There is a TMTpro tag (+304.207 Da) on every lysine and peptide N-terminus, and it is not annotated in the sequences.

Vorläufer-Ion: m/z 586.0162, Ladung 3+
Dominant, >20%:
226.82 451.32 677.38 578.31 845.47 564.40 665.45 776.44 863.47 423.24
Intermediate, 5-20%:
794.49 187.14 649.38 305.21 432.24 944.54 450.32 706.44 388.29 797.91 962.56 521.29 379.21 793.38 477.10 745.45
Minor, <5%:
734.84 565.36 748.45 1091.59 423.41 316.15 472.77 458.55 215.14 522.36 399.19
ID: SEGVVSVETLK
How sure: 0.99
Elemental formula: C65[13C]14H136N14[15N]4O25
Precursor error: -0.4 ppm
Share of listed intensity explained: 68%
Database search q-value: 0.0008
Protein match: Putative hydrolase (Bd1192, Q6MNQ0)
Organism: Bdellovibrio bacteriovorus
Residues the ladder does not order: S1-E2
Matched peaks: 451.32 [y1], 564.40 [y2], 665.45 [y3], 794.49 [y4], 521.29 [b2], 578.31 [b3], 677.38 [b4], 776.44 [b5], 863.47 [b6], 1091.59 [b8], 845.47 [b6-H2O], 944.54 [b7-H2O], 649.38 [a4], 748.45 [a5], 187.14 [TL-CO internal], 215.14 [TL internal], 316.15 [SVE internal], 305.21 [intact tag]

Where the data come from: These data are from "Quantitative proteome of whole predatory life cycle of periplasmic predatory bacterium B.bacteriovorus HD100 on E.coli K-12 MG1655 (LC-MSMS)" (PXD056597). organism=Bdellovibrio bacteriovorus HD100. Experimental condition: strain: HD100 and K-12 MG1655; material: cell pellet; genotype: wild type; medium: Ca/HEPES buffer. Proteolysis: trypsin. Recorded on Orbitrap Fusion Lumos.